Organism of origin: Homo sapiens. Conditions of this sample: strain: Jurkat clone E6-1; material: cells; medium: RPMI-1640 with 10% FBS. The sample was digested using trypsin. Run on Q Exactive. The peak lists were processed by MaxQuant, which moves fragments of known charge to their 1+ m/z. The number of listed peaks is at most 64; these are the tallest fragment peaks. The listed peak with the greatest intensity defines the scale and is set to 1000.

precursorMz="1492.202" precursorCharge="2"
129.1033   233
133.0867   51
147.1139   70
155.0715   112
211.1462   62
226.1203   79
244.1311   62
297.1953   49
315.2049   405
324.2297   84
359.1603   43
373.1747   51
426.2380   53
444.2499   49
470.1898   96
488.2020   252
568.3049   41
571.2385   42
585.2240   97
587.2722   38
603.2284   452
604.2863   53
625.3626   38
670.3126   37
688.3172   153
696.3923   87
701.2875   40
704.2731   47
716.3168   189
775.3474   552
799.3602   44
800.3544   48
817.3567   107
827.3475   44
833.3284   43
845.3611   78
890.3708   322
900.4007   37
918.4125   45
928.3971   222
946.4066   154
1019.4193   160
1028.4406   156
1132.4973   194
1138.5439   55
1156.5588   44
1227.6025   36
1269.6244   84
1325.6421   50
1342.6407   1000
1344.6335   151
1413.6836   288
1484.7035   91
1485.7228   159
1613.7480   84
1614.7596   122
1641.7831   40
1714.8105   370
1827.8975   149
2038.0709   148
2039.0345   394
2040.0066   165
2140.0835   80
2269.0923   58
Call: (ac)-SDKDDIETPLLTEAAPILEDGNC(cam)EPAK
Reliability: medium
Runners-up: SDK(ac)DDIETPLLTEAAPILEDGNC(cam)EPAK - very low
The fragments leave the site open.
Protein: Protein FAM114A2 (FAM114A2, Q9NRY5); Neutral mass: 2982.389 Da
Labelled peaks (first sequence):
ion	m/z
y1-H2O	129.10
y1	147.11
internal PL	211.15
internal DK	244.13
y3-H2O	297.20
y3	315.20
internal PLL	324.23
internal DKD	359.16
b3	373.17
y4-H2O	426.24
y4	444.25
b4-H2O	470.19
b4	488.20
internal PILED	568.30
b5-H2O	585.22
b5	603.23
y5	604.29
internal PLLTEA	625.36
a6	688.32
y6-NH3	701.29
b6	716.32
y7	775.35
b7-H2O	827.35
b7	845.36
y8	890.37
a8	918.41
b8-H2O	928.40
b8	946.41
y9	1019.42
y10	1132.50
b10-H2O	1138.54
b10	1156.56
b11	1269.62
y12	1342.64
y13	1413.68
y14	1484.70
y15	1613.75
y15 13C	1614.76
b15	1641.78
y16	1714.81
y17	1827.90